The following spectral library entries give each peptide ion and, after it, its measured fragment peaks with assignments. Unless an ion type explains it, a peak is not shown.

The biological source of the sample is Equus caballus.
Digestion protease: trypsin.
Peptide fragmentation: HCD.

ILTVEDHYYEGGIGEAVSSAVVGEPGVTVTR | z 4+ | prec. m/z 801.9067
143.118 | 8 (internal GI-CO)
155.081 | 12 (internal PG)
171.112 | 10 (internal GI)
173.128 | 9 (internal TV-CO)
175.119 | 17 (y1)
187.071 | 19 (internal EG)
197.128 | 6 (internal LT-H2O)
199.108 | 5 (internal EP-CO)
199.180 | 28 (a2)
201.123 | 9 (internal TV)
215.138 | 7 (internal LT)
227.102 | 9 (internal EP)
227.175 | 20 (b2)
240.134 | 7 (internal AVS-H2O)
254.150 | 7 (internal PGV)
258.108 | 15 (internal GEA)
258.145 | 7 (internal AVS)
365.217 | 20 (y7^2)
476.282 | 14 (y4)
632.375 | 15 (y6)
689.318 | 6 (b12^2)
729.425 | 100 (y7)
774.376 | 7 (b14^2)
808.421 | 7 (b7)
838.901 | 10 (b15^2)
858.474 | 12 (y8)
865.403 | 7 (b16-H2O^2)
915.489 | 80 (y9)
971.480 | 7 (b8)
1014.558 | 36 (y10)
1113.631 | 13 (y11)
1134.547 | 8 (b9)
1263.592 | 11 (b10)
1377.632 | 26 (b12)
1490.715 | 7 (b13)
Match confidence: secure, 99%

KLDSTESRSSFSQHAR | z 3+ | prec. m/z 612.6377
175.119 | 30 (y1)
224.176 | 5 (b2-H2O)
246.156 | 5 (y2)
581.791 | 25 (y10^2)
598.303 | 5 (y5)
606.961 | 14 (precursor-NH3^3)
696.837 | 5 (y12^2)
731.338 | 6 (y13-H2O^2)
731.845 | 8 (y13-NH3^2)
740.352 | 62 (y13^2)
745.371 | 5 (y6)
788.857 | 14 (y14-H2O^2)
797.864 | 78 (y14^2)
832.417 | 7 (y7)
845.896 | 15 (y15-NH3^2)
854.406 | 100 (y15^2)
919.443 | 7 (y8)
Match confidence: secure, 99%